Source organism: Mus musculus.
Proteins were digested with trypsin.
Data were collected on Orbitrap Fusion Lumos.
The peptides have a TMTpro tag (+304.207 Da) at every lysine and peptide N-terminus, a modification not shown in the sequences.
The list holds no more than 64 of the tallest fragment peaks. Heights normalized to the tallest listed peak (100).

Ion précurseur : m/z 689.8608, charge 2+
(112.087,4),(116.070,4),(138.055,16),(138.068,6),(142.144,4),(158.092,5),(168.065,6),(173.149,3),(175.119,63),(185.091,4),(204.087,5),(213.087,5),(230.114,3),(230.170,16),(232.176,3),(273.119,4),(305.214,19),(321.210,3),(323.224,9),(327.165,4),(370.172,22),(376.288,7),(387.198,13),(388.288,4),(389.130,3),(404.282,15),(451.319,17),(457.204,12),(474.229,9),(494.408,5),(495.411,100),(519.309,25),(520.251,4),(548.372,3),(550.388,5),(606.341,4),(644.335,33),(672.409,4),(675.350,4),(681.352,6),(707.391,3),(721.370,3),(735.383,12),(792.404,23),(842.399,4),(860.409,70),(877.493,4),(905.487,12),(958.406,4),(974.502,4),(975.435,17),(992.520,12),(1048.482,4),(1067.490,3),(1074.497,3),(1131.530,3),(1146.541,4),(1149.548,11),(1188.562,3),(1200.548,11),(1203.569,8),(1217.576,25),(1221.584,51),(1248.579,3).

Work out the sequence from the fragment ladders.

Neutral precursor mass: 1377.707 Da, from m/z 689.8608 at charge 2+.

From a start of water plus a proton (19.018), the y ions read from the C-terminal end:
y1 175.119: +156.101 = R
y3 387.198: +212.079 = a gap that fits D + P (order open)
y4 474.229: +87.031 = S
y6 644.335: +170.106 = a gap that fits A + V, or G + L/I (order open)
y8 860.409: +216.074 = a gap that fits C + L/I, or D + T, or E + S (order open)
y9 975.435: +115.026 = D
MH+ exceeds the last y ion by 403.28, corresponding to V with the terminal +304.21

b fragments, read from the N-terminus, starting with one proton (1.007):
b1 404.282: +403.275 = V with the terminal +304.21
b2 519.309: +115.027 = D
b3 606.341: +87.032 = S
b4 735.383: +129.042 = E
b5 792.404: +57.021 = G
b6 905.487: +113.083 = L/I
b7 992.520: +87.033 = S
Spacing between the final b ion and MH+ minus water: 368.18 = residues left unassigned

Putting the steps together: VDSEGLS<212.079>R. This is not a full sequence. L stands for leucine or isoleucine, which have the same mass.

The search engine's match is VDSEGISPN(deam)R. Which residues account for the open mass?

The gap of 212.079 is PN(deam), calculated 212.080.
Total: 1377.706 Da calculated, 1377.707 Da from the precursor.

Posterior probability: 99%
Assignments: immonium R-NH3 112.087, y1-NH3 158.092, y1 175.119, SP internal 185.091, PN(deam) internal 213.087, y2-NH3 273.119, intact tag 305.214, y3-NH3 370.172, a1 376.288, y3 387.198, DSEG internal 389.130, b1 404.282, y4-NH3 457.204, y4 474.229, b2 519.309, b3 606.341, y6 644.335, precursor-NH3++ 681.352, a4 707.391, b4 735.383, b5 792.404, y8-H2O 842.399, y8 860.409, a6 877.493, b6 905.487, y9-NH3 958.406, b7-H2O 974.502, y9 975.435, b7 992.520